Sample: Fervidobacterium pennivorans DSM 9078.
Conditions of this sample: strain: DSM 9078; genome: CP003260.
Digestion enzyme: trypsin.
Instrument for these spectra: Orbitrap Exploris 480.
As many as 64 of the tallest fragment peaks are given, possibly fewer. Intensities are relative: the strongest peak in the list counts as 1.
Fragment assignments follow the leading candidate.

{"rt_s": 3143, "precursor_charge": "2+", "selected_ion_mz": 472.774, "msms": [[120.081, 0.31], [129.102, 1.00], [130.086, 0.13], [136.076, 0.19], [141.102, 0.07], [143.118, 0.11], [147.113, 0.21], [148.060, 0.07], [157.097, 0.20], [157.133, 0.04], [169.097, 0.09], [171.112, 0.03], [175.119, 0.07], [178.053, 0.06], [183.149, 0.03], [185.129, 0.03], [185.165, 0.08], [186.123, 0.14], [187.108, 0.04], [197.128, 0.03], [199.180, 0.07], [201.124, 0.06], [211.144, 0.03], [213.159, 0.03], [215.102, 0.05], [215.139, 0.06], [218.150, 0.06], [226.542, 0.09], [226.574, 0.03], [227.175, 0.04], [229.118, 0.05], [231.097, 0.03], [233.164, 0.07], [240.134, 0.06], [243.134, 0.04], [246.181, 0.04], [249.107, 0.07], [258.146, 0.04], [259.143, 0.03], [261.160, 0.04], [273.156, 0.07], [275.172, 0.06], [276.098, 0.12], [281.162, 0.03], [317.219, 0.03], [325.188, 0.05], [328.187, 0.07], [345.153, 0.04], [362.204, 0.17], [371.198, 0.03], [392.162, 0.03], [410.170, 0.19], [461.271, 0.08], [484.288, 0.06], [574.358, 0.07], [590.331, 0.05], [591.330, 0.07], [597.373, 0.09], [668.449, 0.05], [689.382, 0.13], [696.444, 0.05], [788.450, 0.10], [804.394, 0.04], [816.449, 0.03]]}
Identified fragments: 218.15 y2 | 275.17 y3 | 362.20 y4 | 461.27 y5 | 574.36 y6 | 689.38 y7 | 788.45 y8 | 157.10 b2 | 201.12 y2-NH3 | 258.15 y3-NH3 | 129.10 a2 | 273.16 internal SGK | 328.19 internal VDL
Match: GVVDLVSGKA
Match confidence: 0.99
PTMs: none
Intensity explained: 38%
Bond coverage: 7 of 9
Protein: Elongation factor G (Ferpe_0029, H9U9J8)
Neutral mass: 943.533 Da